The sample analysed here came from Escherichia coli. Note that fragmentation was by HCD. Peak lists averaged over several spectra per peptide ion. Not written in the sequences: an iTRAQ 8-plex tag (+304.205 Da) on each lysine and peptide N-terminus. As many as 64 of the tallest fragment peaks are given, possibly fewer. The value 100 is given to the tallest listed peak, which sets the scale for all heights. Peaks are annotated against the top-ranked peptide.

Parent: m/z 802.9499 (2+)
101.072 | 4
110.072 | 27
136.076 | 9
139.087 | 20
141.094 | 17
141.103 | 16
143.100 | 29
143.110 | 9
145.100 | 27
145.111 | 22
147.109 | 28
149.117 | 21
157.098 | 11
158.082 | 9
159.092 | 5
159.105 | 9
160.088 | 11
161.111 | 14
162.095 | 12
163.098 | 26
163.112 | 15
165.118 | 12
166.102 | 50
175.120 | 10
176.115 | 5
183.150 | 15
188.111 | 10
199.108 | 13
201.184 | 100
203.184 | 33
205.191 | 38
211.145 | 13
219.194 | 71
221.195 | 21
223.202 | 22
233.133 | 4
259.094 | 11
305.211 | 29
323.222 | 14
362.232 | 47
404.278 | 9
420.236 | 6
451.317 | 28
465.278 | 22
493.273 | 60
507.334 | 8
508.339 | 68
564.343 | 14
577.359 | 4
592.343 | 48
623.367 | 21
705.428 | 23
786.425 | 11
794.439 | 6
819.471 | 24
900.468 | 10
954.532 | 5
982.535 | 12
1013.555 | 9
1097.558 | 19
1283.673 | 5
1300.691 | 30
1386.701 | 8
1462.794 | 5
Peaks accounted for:
imm Y	136.076
intact tag	305.211
b1	362.232
y1	451.317
a2	465.278
b2	493.273
y2	508.339
a3	564.343
b3	592.343
y3	623.367
b4	705.428
y4	786.425
parent-NH3^2	794.439
b5	819.471
y5	900.468
a6	954.532
b6	982.535
y6	1013.555
b7	1097.558
Ranked matches:
* GMVLNYN(deam)GK - secure, 99%
Modified residues: deamidation on N7; Molecular formula: C57[13C]14H117N17[15N]2O20S; Bonds covered: 8 of 8; Protein: Elongation factor P-like protein (yeiP, P0A6N8); Position in protein: 10-18; Organism: Escherichia coli; Residues whose order the peaks leave open: none